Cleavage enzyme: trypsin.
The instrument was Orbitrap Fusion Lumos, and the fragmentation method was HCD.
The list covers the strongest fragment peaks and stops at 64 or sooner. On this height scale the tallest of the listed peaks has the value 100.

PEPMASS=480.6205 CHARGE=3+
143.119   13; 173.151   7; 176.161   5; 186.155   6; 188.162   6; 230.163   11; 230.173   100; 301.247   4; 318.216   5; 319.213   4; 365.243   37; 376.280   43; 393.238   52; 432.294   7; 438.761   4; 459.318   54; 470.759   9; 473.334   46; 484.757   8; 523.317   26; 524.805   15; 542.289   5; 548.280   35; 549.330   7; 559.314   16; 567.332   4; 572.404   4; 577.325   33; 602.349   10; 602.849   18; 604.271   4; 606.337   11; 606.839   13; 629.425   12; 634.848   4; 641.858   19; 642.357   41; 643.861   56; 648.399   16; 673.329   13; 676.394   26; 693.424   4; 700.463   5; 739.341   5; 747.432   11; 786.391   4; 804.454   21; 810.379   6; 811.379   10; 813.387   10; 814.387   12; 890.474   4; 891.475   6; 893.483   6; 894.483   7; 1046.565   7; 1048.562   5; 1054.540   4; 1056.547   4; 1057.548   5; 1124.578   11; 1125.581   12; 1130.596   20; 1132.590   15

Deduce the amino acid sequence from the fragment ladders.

The precursor m/z of 480.6205 at charge 3+ translates to a neutral mass of 1438.840 Da.

y series (read from the C-terminus; start 19.018, water plus a proton):
y1 376.280: +357.262 = K(+229.16)
y2 523.317: +147.037 = M(+15.99)
y4 693.424: +170.107 = maybe A + V, or G + L/I; order not shown
Gap from the last y ion to MH+: 746.42 = a gap of unknown composition

b ladder, read from the N-terminal end, beginning with a proton (1.007):
b1 393.238: +392.231 = Y with the terminal +229.16
b3 577.325: +184.087 = maybe P + S; order not shown
b4 676.394: +99.069 = V
b5 747.432: +71.038 = A
b6 804.454: +57.022 = G
Spacing between the final b ion and MH+ minus water: 617.38 = a gap of unknown composition

Across the two ladders, b 804.454 to the complement of y 523.317: 113.08 = L/I

Reading, N- to C-terminus: [TMT6plex]-Y<184.087>VAGLM[Oxidation]K[TMT6plex] (unresolved stretches are given as masses). I and L are not distinguished.

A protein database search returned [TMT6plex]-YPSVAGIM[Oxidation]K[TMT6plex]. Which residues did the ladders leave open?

PS weighs 184.085, for the gap of 184.087.
The peptide's calculated mass is 1438.826 Da.

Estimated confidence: 99%
Peak labels:
  376.280 y1
  523.317 y2
  693.424 y4
  393.238 b1
  577.325 b3
  676.394 b4
  747.432 b5
  804.454 b6
  459.318 y2-CH4SO
  572.404 y3-CH4SO
  629.425 y4-CH4SO
  700.463 y5-CH4SO
  559.314 b3-H2O
  1046.565 b8-H2O
  365.243 a1
  549.330 a3
  648.399 a4
  230.173 whole tag